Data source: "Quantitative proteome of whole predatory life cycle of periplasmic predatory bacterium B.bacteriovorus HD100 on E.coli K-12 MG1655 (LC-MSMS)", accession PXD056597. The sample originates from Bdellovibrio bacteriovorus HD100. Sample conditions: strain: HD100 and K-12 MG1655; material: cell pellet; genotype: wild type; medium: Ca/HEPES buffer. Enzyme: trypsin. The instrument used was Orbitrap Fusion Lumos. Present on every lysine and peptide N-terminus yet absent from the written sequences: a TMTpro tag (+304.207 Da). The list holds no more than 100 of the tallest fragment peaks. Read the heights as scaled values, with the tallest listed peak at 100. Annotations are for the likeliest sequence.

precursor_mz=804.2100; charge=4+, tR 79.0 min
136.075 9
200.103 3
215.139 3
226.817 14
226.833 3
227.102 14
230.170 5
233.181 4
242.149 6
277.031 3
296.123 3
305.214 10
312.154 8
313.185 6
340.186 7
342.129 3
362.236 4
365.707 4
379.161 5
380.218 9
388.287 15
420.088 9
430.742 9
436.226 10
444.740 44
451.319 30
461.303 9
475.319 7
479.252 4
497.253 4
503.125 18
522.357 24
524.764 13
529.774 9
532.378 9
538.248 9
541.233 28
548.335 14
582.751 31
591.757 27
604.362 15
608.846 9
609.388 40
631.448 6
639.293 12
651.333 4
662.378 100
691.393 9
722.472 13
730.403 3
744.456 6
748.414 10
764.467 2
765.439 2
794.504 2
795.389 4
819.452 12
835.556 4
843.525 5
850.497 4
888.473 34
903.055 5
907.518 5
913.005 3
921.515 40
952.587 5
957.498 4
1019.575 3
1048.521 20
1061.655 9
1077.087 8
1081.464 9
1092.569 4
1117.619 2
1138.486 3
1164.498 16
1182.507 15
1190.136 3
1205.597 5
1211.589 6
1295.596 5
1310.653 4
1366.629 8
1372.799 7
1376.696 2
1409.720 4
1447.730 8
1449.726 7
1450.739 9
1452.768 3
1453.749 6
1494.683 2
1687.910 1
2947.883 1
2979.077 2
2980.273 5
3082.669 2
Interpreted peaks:
136.08	Imm-Y
305.21	intact tag
312.15	internal PVD
340.19	internal PEL
342.13	internal DPE
362.24	b1
451.32	y1
475.32	b2
522.36	y2
538.25	internal PVDPE
604.36	b3
609.39	y3
631.45	internal VVK
651.33	internal PVDPEL
691.39	b4
722.47	y4
730.40	b5-18
744.46	internal KPVD
748.41	b5
794.50	internal YVVK
819.45	b6
835.56	y5
903.06	y11(2+)
913.01	b12-17(2+)
921.52	b12(2+)
952.59	y12(2+)
1019.58	b14(2+)
1048.52	b8
1061.66	y7
1077.09	b15(2+)
1190.14	b17(2+)
1211.59	b9
1310.65	b10
1372.80	y10
1409.72	b11
Candidate: GIESGANDYVVKPVDPELLSAK (prob. 99%)
Modified residues: only the fixed ones
Molecular formula: C126[13C]21H240N28[15N]6O44
Calculated mass: 3212.8114 Da
Bonds covered: 18 of 21
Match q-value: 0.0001
Protein's organism: Bdellovibrio bacteriovorus
Order not shown by the fragments: N7-D8, P13-V14, P16-E17